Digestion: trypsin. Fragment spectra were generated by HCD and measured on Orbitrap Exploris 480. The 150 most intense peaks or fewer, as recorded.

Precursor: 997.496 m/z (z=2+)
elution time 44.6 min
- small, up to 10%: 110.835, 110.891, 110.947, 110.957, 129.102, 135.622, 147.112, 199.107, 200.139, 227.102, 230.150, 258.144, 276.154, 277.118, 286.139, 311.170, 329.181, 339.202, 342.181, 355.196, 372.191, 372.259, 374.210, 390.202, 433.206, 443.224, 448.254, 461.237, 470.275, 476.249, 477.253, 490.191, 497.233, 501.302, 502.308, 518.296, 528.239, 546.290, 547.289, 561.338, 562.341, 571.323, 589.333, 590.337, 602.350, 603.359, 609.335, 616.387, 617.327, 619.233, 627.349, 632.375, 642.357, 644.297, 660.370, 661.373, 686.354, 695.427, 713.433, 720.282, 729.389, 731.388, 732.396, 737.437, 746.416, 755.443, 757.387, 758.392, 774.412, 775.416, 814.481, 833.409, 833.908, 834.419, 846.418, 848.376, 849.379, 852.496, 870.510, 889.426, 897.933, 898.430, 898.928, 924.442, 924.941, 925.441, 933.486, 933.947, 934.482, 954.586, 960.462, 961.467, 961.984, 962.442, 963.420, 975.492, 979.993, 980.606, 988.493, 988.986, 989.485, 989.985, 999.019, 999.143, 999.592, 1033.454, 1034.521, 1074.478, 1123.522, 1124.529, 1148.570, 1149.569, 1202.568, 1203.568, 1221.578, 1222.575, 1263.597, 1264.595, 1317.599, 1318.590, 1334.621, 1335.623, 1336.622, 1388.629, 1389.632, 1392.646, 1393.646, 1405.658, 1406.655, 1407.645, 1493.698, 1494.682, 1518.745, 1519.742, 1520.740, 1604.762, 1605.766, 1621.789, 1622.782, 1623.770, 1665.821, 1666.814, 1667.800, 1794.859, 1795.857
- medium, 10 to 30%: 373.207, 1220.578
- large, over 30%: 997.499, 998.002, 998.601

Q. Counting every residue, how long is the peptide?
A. Number of residues: 17.

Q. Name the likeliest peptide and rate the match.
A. AKEFIANPYNDETKPEK, almost certain, 99%

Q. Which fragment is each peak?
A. 998.002 is prec++ M+1, 997.499 is prec++, 1220.578 is y(10)+, 373.207 is y(3)+, 1221.578 is y(10)+ M+1, 1405.658 is y(12)+, 1406.655 is y(12)+ M+1, 1334.621 is y(11)+, 989.485 is prec-NH3++ M+1, 129.102 is y(1)-H2O+, 988.986 is prec-NH3++, 774.412 is b(7)+, 1335.623 is y(11)+ M+1, 660.370 is b(6)+, 589.333 is b(5)+, 1622.782 is b(14)+ M+1, 1621.789 is b(14)+, 200.139 is b(2)+, 476.249 is b(4)+, 571.323 is b(5)-H2O+, 329.181 is b(3)+, 989.985 is prec-NH3++ M+2, 1222.575 is y(10)+ M+2, 775.416 is b(7)+ M+1, 1518.745 is y(13)+, 374.210 is y(3)+ M+1, 1519.742 is y(13)+ M+1, 757.387 is b(7)-NH3+, 561.338 is a(5)+, 731.388 is y(6)+, 898.430 is y(15)++ M+1, 501.302 is y(4)+, 988.493 is prec-H2O++, 661.373 is b(6)+ M+1, 602.350 is y(5)+, 897.933 is y(15)++, 590.337 is b(5)+ M+1, 147.112 is y(1)+, 1666.814 is y(14)+ M+1, 390.202 is internal-EFI, 1336.622 is y(11)+ M+2, 227.102 is internal-PE, 277.118 is internal-EF, 833.908 is y(14)++ M+1, 960.462 is y(8)+, 1665.821 is y(14)+, 632.375 is a(6)+, 846.418 is y(7)+, 833.409 is y(14)++, 924.941 is b(16)++ M+1, 1317.599 is y(11)-NH3+, 311.170 is b(3)-H2O+, 1263.597 is b(11)+, 1123.522 is y(9)+, 758.392 is b(7)-NH3+ M+1, 1392.646 is b(12)+, 461.237 is internal-EFIA, 1203.568 is y(10)-H2O+ M+1, 355.196 is y(3)-H2O+, 1264.595 is b(11)+ M+1, 1493.698 is b(13)+, 898.928 is y(15)++ M+2, 518.296 is internal-KEFI, 1393.646 is b(12)+ M+1, 732.396 is y(6)+ M+1, 1520.740 is y(13)+ M+2, 924.442 is b(16)++, 961.467 is y(8)+ M+1, 1202.568 is y(10)-H2O+, 1034.521 is b(9)+, 448.254 is a(4)+, 720.282 is internal-PYNDET, 477.253 is b(4)+ M+1, 372.191 is internal-EFI-H2O, 1388.629 is y(12)-NH3+, 1124.529 is y(9)+ M+1, 1795.857 is y(15)+ M+1, 562.341 is a(5)+ M+1, 1604.762 is b(14)-NH3+, 276.154 is y(2)+, 1794.859 is y(15)+, 642.357 is b(6)-H2O+, 199.107 is internal-PE-CO, 746.416 is a(7)+, 925.441 is b(16)++ M+2, 258.144 is y(2)-H2O+, 961.984 is y(16)++, 1605.766 is b(14)-NH3+ M+1, 490.191 is internal-PYND, 619.233 is internal-PYNDE, 502.308 is y(4)+ M+1, 1148.570 is b(10)+, 230.150 is internal-TK, 1389.632 is y(12)-NH3+ M+1, 1149.569 is b(10)+ M+1

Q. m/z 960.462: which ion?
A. m/z 960.462 is labelled y(8)+, which refers to the last 8 residues (NDETKPEK), charge 1+.

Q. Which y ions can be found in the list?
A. y1, y2, y3, y4, y5, y6, y7, y8, y9, y10, y11, y12, y13, y14, y15 and y16.

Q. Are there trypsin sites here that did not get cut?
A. Count: 1. Location: after K2.

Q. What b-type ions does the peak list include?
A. b2, b3, b4, b5, b6, b7, b9, b10, b11, b12, b13, b14 and b16.